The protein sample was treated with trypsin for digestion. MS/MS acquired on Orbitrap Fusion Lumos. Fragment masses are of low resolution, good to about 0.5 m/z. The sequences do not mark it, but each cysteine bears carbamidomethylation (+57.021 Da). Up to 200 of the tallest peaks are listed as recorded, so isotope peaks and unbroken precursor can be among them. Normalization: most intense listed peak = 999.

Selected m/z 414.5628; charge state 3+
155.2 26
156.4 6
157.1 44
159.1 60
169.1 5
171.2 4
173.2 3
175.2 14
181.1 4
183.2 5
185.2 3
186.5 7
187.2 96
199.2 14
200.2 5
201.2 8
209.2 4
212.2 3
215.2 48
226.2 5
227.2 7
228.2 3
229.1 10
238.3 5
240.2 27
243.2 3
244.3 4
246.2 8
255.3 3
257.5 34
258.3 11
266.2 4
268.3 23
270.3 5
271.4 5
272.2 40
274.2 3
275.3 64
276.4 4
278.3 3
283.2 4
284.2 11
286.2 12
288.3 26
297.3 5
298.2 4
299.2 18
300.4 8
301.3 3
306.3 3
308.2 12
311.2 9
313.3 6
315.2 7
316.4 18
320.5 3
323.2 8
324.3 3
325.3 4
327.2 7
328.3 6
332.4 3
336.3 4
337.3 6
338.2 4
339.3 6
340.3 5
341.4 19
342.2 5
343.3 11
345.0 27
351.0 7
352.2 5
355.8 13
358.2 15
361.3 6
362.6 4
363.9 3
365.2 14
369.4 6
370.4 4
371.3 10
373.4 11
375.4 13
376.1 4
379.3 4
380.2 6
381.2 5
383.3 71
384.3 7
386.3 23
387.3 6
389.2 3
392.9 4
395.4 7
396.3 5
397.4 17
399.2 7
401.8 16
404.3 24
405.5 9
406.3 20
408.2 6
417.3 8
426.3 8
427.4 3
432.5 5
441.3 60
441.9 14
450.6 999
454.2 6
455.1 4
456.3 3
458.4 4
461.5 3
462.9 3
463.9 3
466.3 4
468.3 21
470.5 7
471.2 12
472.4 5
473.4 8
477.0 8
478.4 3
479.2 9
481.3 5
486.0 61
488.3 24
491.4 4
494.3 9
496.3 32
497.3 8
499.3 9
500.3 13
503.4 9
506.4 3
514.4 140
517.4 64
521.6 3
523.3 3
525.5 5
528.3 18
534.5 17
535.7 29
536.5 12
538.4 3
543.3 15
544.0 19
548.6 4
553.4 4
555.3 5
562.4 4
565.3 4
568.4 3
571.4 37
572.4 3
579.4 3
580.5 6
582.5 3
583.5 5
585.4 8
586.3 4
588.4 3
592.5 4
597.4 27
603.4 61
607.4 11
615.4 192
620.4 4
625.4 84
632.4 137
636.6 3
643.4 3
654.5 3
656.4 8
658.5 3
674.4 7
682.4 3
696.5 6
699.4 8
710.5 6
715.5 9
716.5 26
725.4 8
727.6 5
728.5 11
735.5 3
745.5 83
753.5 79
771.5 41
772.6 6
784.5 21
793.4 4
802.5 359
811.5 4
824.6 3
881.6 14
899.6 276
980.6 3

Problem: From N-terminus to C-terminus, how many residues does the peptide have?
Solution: It contains 12 residues.

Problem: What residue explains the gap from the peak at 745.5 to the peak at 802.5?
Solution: Between the peaks lies a gap of 57.0, matching glycine (G), for which the residue mass is 57.0.

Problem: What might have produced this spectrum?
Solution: GVDAPGIDLEKK (99%)

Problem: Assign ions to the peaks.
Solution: 275.3 -> y2 | 404.3 -> y3 | 517.4 -> y4 | 632.4 -> y5 | 745.5 -> y6 | 802.5 -> y7 | 899.6 -> y8 | 450.6 -> y8^2 | 486.0 -> y9^2 | 157.1 -> b2 | 272.2 -> b3 | 386.3 -> y3-H2O | 615.4 -> y5-NH3 | 784.5 -> y7-H2O | 441.3 -> y8-H2O^2 | 240.2 -> b6-H2O^2 | 387.3 -> y3-H2O iso1 | 405.5 -> y3 iso1

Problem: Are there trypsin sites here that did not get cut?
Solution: The missed-cleavage count is 1, with no cut after K11.

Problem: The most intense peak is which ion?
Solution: The signal at m/z 450.6 corresponds to y8^2, namely the last 8 residues (PGIDLEKK), charge 2+.

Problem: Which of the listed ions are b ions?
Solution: b2 and b3.